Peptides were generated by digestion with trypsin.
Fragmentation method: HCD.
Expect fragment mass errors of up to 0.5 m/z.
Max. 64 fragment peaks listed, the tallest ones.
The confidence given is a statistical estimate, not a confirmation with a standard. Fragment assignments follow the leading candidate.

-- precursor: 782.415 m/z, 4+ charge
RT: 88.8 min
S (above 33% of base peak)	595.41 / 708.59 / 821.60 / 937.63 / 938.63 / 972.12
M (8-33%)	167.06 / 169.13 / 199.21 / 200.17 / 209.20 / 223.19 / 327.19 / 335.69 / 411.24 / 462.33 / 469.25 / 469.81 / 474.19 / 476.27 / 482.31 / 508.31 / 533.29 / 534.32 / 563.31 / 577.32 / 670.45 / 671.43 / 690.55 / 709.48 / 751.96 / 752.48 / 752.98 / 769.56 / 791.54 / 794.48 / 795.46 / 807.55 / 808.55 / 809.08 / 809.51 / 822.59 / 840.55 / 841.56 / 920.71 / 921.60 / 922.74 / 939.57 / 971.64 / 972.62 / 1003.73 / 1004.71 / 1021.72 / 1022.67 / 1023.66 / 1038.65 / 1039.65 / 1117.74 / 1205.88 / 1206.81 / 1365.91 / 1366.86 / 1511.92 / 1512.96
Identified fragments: none made
Leading candidate: unidentified